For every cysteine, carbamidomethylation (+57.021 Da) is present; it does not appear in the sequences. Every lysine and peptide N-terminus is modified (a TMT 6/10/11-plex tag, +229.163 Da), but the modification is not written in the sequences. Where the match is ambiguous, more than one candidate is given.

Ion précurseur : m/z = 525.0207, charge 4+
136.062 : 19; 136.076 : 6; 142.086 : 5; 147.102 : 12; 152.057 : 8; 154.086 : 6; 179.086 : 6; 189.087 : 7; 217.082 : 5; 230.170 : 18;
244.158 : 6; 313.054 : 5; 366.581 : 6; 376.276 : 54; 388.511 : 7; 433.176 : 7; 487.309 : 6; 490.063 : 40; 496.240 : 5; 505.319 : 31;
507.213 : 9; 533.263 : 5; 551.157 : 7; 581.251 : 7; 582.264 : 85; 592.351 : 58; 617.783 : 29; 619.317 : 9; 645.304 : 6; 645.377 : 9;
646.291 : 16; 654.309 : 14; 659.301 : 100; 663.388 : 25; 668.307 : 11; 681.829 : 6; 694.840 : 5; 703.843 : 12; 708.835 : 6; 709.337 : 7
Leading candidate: HY[+79.9663]RGPAGDATVASEK
Match confidence: almost certain
Elemental formula: C82[13C]8H144N23[15N]2O30P
Monoisotopic mass: 2096.0458 Da
Precursor error: +3.8 ppm
Backbone bonds with an ion: 8 of 14
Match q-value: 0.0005
Organism: Homo sapiens
Neutral mass: 2096.054 Da
Order not shown by the fragments: H1-A6, G7-D8
Explained peaks:
136.062 : 19 [?]; 136.076 : 6 [immonium Y]; 142.086 : 5 [?]; 147.102 : 12 [?]; 152.057 : 8 [?]; 154.086 : 6 [?]; 179.086 : 6 [?]; 189.087 : 7 [SE-28 internal]; 217.082 : 5 [SE internal]; 230.170 : 18 [intact tag];
244.158 : 6 [y2-18(2+)]; 313.054 : 5 [?]; 366.581 : 6 [?]; 376.276 : 54 [y1]; 388.511 : 7 [b8(3+)]; 433.176 : 7 [?]; 487.309 : 6 [y2-18]; 490.063 : 40 [?]; 496.240 : 5 [b6(2+)]; 505.319 : 31 [y2];
507.213 : 9 [?]; 533.263 : 5 [?]; 551.157 : 7 [?]; 581.251 : 7 [?]; 582.264 : 85 [b8(2+)]; 592.351 : 58 [y3]; 617.783 : 29 [b9(2+)]; 619.317 : 9 [?]; 645.304 : 6 [?]; 645.377 : 9 [y4-18];
646.291 : 16 [?]; 654.309 : 14 [?]; 659.301 : 100 [b10-18(2+)]; 663.388 : 25 [y4]; 668.307 : 11 [b10(2+)]; 681.829 : 6 [?]; 694.840 : 5 [?]; 703.843 : 12 [?]; 708.835 : 6 [b11-18(2+)]; 709.337 : 7 [b11-18(2+) M+1]

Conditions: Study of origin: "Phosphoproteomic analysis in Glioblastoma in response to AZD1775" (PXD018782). Source organism: Homo sapiens. Sample details: strain: patient-derived xenograft line GBM22; material: glioblastoma xenograft tumour tissue; health: glioblastoma; method: TMT6plex labelling. Cleavage enzyme: trypsin. Dissociation method: HCD.